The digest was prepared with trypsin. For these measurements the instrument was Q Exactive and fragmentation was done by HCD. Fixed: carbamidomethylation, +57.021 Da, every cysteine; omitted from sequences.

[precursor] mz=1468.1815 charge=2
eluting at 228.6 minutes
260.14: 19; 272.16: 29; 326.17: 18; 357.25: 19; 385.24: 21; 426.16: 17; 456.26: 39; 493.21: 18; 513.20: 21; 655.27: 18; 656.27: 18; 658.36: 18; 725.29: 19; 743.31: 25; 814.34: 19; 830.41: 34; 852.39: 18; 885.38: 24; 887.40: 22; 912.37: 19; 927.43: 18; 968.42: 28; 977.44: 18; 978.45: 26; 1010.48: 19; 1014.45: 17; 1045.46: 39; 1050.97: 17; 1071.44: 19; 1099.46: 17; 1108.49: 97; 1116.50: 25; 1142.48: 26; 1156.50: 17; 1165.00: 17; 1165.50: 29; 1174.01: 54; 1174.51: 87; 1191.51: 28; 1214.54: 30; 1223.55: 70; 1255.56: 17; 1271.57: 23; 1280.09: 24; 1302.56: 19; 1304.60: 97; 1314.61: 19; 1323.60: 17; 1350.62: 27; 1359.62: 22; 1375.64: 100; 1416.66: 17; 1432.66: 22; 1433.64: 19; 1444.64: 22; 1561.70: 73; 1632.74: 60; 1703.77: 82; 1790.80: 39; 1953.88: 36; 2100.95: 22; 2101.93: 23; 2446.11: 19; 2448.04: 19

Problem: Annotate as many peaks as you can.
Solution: 260.14 is b2 | 272.16 is y3-H2O | 385.24 is internal ISAI | 426.16 is internal YFD | 456.26 is b4 | 493.21 is internal FDMV | 513.20 is internal SYFD | 658.36 is b6 | 830.41 is b8 | 852.39 is b17++ | 977.44 is b19++ | 1050.97 is b20++ | 1108.49 is b21++ | 1165.00 is b22-H2O++ | 1165.50 is b22-NH3++ | 1174.01 is b22++ | 1174.51 is b22++ M+1 | 1191.51 is b11 | 1214.54 is b23-H2O++ | 1223.55 is b23++ | 1271.57 is b24-NH3++ | 1280.09 is b24++ | 1304.60 is b12 | 1314.61 is b25-H2O++ | 1323.60 is b25++ | 1350.62 is b26-NH3++ | 1375.64 is b13 | 1432.66 is b14 | 1561.70 is b15 | 1632.74 is b16 | 1703.77 is b17 | 1790.80 is b18 | 1953.88 is b19 | 2100.95 is b20

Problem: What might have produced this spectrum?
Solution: KMPVTTGDCSNIAGEAASYFDMVISAIS
Chance of being right: 99%